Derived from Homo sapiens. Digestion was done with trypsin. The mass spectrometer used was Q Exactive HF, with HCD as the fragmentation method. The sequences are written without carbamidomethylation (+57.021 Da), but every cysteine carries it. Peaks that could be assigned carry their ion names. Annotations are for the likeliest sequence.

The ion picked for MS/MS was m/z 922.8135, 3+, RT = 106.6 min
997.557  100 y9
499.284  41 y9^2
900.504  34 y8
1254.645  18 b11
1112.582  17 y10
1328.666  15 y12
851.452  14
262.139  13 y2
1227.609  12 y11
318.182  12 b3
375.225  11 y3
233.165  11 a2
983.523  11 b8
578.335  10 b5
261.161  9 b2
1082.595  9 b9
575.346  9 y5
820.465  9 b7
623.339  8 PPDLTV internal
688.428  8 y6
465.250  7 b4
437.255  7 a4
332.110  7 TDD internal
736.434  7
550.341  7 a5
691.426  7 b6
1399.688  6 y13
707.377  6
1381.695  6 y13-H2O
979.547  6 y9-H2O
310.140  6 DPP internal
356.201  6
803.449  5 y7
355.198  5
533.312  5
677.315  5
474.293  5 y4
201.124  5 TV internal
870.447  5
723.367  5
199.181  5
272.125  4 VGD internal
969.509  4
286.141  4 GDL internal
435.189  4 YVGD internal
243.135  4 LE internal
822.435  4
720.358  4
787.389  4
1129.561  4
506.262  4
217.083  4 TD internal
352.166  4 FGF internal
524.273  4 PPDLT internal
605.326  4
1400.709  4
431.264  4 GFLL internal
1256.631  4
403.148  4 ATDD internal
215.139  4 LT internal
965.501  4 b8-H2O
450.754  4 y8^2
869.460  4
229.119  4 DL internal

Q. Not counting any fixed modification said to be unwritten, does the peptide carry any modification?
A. No modifications to list.

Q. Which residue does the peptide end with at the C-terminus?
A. It is lysine (K).

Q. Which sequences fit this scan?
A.
1) LFGFLLEYVGDLATDDPPDLTVIDK	0.99

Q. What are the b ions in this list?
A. b2, b3, b4, b5, b6, b7, b8, b9 and b11.

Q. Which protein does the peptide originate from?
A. Nucleolar protein 14 (NOP14, P78316), residues 473 to 497.

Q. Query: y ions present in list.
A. y2, y3, y4, y5, y6, y7, y8, y9, y10, y11, y12 and y13.

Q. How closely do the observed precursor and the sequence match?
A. Calculated m/z 922.8090 implies an error of +4.9 ppm.